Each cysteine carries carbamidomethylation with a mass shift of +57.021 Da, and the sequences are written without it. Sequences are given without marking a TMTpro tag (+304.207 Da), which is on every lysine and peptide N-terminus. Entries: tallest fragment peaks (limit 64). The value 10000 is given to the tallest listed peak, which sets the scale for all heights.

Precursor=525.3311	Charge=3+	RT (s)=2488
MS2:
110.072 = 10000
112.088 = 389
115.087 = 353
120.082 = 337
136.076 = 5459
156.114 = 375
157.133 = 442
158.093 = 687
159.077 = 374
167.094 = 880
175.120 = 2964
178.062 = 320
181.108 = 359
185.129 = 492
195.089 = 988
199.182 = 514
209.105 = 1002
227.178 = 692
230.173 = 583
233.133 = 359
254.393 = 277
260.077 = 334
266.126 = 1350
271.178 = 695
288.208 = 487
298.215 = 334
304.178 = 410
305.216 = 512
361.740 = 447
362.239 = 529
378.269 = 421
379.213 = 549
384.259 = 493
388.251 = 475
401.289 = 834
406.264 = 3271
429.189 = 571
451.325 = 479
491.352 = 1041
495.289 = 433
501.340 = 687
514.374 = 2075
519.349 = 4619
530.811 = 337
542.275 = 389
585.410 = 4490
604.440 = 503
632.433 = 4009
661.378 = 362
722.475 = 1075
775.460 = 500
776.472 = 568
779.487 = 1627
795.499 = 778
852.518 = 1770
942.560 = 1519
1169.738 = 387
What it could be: {"TLLYGHAILLR": "near certain"}
Modifications: only the fixed ones
Calculated mass: 1572.9676 Da
Error: +2.4 ppm
Matched intensity: 89%
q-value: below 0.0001
Order not shown by the fragments: none
Fragment matches: 110.07 H immonium, 112.09 R-NH3 immonium, 136.08 Y immonium, 157.13 internal AI-CO, 158.09 y1-NH3, 167.09 internal GH-CO, 175.12 y1, 181.11 internal HA-CO, 185.13 internal AI, 195.09 internal GH, 199.18 internal LL-CO, 209.11 internal HA, 227.18 internal LL, 266.13 internal GHA, 271.18 y2-NH3, 288.21 y2, 298.22 internal AIL, 305.22 whole tag, 361.74 y6++, 378.27 a1, 379.21 internal GHAI, 384.26 y3-NH3, 401.29 y3, 406.26 b1, 429.19 internal YGHA, 491.35 a2, 495.29 b6++, 501.34 b2-H2O, 514.37 y4, 519.35 b2, 530.81 b7++, 585.41 y5, 604.44 a3, 632.43 b3, 722.48 y6, 779.49 y7, 795.50 b4, 852.52 b5, 942.56 y8

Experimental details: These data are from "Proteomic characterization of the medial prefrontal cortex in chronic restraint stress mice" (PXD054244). Sample origin: Mus musculus. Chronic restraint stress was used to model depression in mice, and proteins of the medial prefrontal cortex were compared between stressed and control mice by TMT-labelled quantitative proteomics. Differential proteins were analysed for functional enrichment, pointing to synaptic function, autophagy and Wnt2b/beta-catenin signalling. Conditions of this sample: material: medial prefrontal cortex. Protease for the digest: trypsin. Instrument: Orbitrap Fusion Lumos.